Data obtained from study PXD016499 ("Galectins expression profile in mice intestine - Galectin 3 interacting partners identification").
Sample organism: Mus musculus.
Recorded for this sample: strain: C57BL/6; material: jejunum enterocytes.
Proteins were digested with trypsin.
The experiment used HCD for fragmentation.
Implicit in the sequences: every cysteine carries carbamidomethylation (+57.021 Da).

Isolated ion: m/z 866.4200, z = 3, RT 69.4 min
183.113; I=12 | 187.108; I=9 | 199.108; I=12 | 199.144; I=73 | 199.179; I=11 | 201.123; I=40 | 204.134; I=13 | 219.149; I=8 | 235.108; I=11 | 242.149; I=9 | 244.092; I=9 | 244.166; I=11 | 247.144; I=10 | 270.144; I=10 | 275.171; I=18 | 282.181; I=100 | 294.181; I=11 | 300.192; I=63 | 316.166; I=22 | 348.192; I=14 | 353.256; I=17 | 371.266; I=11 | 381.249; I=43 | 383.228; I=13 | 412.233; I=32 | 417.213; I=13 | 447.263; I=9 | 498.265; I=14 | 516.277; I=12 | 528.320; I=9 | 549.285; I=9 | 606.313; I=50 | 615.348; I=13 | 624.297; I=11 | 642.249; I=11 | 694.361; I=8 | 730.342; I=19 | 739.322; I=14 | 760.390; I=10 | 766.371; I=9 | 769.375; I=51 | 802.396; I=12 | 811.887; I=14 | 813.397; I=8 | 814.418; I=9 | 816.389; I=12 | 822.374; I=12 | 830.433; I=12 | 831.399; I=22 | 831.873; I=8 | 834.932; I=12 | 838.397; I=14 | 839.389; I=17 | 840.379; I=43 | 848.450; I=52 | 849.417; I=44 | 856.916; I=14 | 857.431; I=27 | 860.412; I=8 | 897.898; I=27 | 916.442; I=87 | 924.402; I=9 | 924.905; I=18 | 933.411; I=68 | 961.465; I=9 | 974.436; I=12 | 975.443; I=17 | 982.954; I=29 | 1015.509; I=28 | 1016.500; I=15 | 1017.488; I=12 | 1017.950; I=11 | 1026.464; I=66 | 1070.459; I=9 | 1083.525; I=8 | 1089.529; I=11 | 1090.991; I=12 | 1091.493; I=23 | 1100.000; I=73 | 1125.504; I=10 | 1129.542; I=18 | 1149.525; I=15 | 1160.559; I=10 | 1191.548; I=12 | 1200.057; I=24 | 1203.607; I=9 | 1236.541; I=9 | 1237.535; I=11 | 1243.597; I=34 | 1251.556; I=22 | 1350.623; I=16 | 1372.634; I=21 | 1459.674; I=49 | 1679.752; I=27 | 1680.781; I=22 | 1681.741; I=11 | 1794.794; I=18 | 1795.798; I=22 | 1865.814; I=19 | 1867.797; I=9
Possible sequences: not identified
Measured neutral mass: 2596.238 Da